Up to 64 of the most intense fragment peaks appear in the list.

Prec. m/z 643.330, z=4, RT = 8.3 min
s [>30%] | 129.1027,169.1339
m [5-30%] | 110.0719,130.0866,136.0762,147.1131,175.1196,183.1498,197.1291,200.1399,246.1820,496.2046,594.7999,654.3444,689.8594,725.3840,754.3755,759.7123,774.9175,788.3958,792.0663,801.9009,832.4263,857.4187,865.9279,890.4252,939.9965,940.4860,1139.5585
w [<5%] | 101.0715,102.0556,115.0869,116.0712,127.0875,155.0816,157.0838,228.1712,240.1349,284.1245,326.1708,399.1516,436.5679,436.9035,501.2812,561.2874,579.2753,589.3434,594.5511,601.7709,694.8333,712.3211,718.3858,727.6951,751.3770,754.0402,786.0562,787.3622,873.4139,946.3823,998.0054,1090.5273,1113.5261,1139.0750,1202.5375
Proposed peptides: {"PVPPGEDSKDVAAPHRQPLTSSER": 0.90}
Modified residues: none | Elemental formula: C109H176N34O38 | Theoretical neutral mass: 2569.2885 Da | Share of listed intensity explained: 51% | From protein: Interleukin-6 (IL6, P05231) | Observed mass: 2569.291 Da | Stretches of unproven order: P1-V2, G5-D7, S8-K9, P14-L19, T20-E23
What each peak is: 101.0715: Q immonium, 102.0556: E immonium, 110.0719: H immonium, 127.0875: internal PG-CO, 155.0816: internal PG, 169.1339: a2, 175.1196: y1, 197.1291: b2, 240.1349: internal AAP, 284.1245: internal PGE, 399.1516: internal PGED, 436.5679: y11^3, 436.9035: y11^3 iso1, 496.2046: internal PPGED, 561.2874: b11^2, 579.2753: y5, 654.3444: y11^2, 689.8594: y12^2, 725.3840: y13^2, 759.7123: y21^3, 774.9175: y14^2, 792.0663: y22^3, 832.4263: y15^2, 890.4252: b9-NH3, 939.9965: y17^2, 1090.5273: y20^2, 1139.0750: y21^2

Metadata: The sample under study is from Homo sapiens. Conditions of this sample: material: PBMC supernatant (secretome). MS2 fragmentation method: HCD.